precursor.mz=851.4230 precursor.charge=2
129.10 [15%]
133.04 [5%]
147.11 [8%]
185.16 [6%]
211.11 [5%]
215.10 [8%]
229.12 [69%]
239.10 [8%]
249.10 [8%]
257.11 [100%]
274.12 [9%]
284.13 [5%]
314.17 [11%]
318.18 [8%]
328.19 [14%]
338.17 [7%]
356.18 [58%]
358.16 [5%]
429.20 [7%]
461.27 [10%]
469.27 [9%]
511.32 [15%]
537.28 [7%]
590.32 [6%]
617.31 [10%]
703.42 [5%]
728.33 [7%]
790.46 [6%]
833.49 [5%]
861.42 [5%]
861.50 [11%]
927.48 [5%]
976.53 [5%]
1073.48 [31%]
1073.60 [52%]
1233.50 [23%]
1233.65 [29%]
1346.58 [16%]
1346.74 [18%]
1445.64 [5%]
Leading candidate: (ac)-DVVIC(cam)PDASLEDAKK 99%
Calculated mass: 1700.8291 Da
Mass error: +1.4 ppm
Bond coverage: 6 of 14
Protein: Parkinson disease protein 7 (PARK7, Q99497)
Observed mass: 1700.831 Da
Stretches of unproven order: D1-V2, P6-E11, D12-K14
Assigned peaks:
129.10 → y(1)-H2O
133.04 → C(cam) immonium
147.11 → y(1)
229.12 → a(2)
239.10 → b(2)-H2O
257.11 → b(2)
274.12 → int(IC(cam))
284.13 → int(PDA)
328.19 → a(3)
338.17 → b(3)-H2O
356.18 → b(3)
358.16 → int(LED)
429.20 → int(LEDA)
461.27 → y(4)
469.27 → b(4)
537.28 → y(10) 2+

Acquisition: The sample was obtained from Homo sapiens. Conditions of this sample: clinical group: histologically normal; time: adult; material: adrenal gland; extract: SDS-PAGE gel protein fractionation; method: gel fractionation, LTQ Orbitrap Elite; fraction: 20. Digestion enzyme: trypsin. Ion dissociation was performed by HCD.